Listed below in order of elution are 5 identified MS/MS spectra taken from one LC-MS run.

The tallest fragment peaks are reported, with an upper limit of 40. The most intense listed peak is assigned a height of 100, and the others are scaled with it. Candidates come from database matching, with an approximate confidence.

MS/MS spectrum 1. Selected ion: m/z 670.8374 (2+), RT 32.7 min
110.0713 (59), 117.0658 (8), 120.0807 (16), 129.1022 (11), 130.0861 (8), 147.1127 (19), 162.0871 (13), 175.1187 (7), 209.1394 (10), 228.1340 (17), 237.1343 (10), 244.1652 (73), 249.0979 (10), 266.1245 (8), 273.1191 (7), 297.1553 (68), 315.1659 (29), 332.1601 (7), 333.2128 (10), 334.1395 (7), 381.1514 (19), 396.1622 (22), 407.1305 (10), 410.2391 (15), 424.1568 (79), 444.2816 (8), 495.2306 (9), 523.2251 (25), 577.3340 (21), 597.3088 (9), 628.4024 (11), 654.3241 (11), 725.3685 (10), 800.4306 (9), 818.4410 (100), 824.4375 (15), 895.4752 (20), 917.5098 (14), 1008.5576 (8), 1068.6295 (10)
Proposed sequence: [+43.0058]-DQHVPGSPFSVK (90%)
Elemental formula: C59H89N17O19 | Mass error: +6.1 ppm | Species: Homo sapiens
Marked peaks: y1 (147.1127); y3 (333.2128); y5 (577.3340); y8 (818.4410); y9 (917.5098); b3 (424.1568); b4 (523.2251); y1-H2O (129.1022); y1-NH3 (130.0861); y8-H2O (800.4306); b3-NH3 (407.1305); a3 (396.1622); a4 (495.2306); HV-CO internal (209.1394); HV internal (237.1343); QH internal (266.1245); SPF internal (332.1601); immonium H (110.0713); immonium F (120.0807)

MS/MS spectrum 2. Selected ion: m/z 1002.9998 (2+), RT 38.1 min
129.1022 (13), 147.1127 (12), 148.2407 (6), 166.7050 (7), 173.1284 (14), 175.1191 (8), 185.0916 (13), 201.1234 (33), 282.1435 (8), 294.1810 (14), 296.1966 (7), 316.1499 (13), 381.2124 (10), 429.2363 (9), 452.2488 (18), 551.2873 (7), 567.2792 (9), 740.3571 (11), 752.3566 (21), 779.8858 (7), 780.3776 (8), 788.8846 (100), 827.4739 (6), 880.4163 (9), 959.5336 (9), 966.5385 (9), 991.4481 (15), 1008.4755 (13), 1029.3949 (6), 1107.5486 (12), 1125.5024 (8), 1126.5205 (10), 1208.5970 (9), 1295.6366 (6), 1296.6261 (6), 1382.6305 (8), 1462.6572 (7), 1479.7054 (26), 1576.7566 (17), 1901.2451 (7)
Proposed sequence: ISIDPPSSTVQQGQDASFK (99%)
Elemental formula: C86H137N23O32 | Mass error: +2.5 ppm | Species: Homo sapiens
Marked peaks: y1 (147.1127); y2 (294.1810); y3 (381.2124); y4 (452.2488); y5 (567.2792); y7 (752.3566); y8 (880.4163); y9 (1008.4755); y10 (1107.5486); y11 (1208.5970); y12 (1295.6366); y14 (1479.7054); y14++ (740.3571); y15 (1576.7566); y15++ (788.8846); b2 (201.1234); b4 (429.2363); y1-H2O (129.1022); y9-NH3 (991.4481); y15-H2O++ (779.8858); y15-NH3++ (780.3776); b3-H2O (296.1966); a2 (173.1284); PS internal (185.0916); PPS internal (282.1435); SID internal (316.1499)

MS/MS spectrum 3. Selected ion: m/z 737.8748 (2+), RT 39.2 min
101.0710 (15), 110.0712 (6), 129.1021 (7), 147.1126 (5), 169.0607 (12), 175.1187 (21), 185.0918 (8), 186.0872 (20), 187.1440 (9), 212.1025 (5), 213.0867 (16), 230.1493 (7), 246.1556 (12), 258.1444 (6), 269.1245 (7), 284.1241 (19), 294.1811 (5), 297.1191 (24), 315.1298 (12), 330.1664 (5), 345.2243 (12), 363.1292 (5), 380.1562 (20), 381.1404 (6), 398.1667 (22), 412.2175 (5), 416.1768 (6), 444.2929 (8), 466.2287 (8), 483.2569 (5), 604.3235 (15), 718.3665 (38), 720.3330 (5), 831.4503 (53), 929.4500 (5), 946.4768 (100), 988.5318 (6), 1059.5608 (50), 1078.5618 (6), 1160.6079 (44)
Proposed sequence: EGQTLDLNC[+57.0215]VVAR (99%)
Elemental formula: C60H103N19O22S | Mass error: +7.1 ppm | Species: Homo sapiens
Marked peaks: y1 (175.1187); y2 (246.1556); y3 (345.2243); y4 (444.2929); y5 (604.3235); y6 (718.3665); y7 (831.4503); y8 (946.4768); y9 (1059.5608); y10 (1160.6079); b3 (315.1298); b4 (416.1768); y8-NH3 (929.4500); b2-H2O (169.0607); b3-H2O (297.1191); b4-H2O (398.1667); GQ internal (186.0872); TLD internal (330.1664); immonium Q (101.0710)

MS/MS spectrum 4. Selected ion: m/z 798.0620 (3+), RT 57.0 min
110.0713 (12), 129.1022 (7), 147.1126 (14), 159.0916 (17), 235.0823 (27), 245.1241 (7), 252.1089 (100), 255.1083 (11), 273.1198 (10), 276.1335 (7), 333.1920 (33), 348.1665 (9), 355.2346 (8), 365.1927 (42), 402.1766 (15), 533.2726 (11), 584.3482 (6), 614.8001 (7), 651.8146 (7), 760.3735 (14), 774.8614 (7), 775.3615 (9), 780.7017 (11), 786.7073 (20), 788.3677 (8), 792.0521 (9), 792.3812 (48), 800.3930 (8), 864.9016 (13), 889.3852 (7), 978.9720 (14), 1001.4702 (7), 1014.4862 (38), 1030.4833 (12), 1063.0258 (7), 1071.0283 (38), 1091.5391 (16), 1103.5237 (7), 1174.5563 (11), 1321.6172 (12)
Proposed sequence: NHLADELINSGHSDAATIAEWK (90%)
Elemental formula: C103H158N30O36 | Mass error: +7.8 ppm | Species: Homo sapiens
Marked peaks: y1 (147.1126); y2 (333.1920); y4 (533.2726); y10 (1091.5391); y11++ (614.8001); y15++ (800.3930); y18++ (978.9720); y19++ (1014.4862); y20++ (1071.0283); b2 (252.1089); b3 (365.1927); b5++ (276.1335); b20++ (1030.4833); y1-H2O (129.1022); b2-NH3 (235.0823); b3-NH3 (348.1665); b17-H2O++ (864.9016); p-H2O+++ (792.0521); p-NH3+++ (792.3812); immonium H (110.0713); immonium W (159.0916)

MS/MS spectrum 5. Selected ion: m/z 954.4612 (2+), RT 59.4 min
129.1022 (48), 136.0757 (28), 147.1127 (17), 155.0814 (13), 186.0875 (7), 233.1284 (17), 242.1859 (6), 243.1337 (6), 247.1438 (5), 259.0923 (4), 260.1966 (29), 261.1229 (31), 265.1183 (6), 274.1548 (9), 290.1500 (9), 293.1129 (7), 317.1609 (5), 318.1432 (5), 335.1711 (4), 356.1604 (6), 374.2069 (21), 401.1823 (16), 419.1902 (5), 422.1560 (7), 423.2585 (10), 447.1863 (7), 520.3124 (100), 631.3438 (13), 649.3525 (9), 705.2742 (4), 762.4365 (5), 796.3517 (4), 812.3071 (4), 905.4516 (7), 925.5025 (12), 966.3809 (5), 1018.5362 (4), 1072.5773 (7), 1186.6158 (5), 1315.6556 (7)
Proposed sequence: [+43.0058]-KYEEENFYLEPYLK (99%)
Elemental formula: C90H126N18O28 | Mass error: +4.7 ppm | Species: Homo sapiens
Marked peaks: y1 (147.1127); y2 (260.1966); y3 (423.2585); y4 (520.3124); y5 (649.3525); y6 (762.4365); y7 (925.5025); y8 (1072.5773); y9 (1186.6158); y10 (1315.6556); b2 (335.1711); y1-H2O (129.1022); y2-H2O (242.1859); y5-H2O (631.3438); b2-H2O (317.1609); b2-NH3 (318.1432); b3-NH3 (447.1863); b5-NH3 (705.2742); b7-NH3 (966.3809); PY-CO internal (233.1284); LE internal (243.1337); EE internal (259.0923); PY internal (261.1229); YE-CO internal (265.1183); YE internal (293.1129); PYL internal (374.2069); YEE internal (422.1560); immonium Y (136.0757)

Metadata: Source organism: Homo sapiens. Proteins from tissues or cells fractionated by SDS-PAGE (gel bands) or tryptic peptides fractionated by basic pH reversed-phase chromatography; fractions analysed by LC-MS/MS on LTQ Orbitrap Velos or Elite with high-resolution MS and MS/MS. Sample details: clinical group: histologically normal; time: adult; material: lung; extract: basic reversed-phase peptide fractionation; method: basic reversed-phase fractionation, LTQ Orbitrap Velos; fraction: 06. The technique used to fragment the peptides was HCD.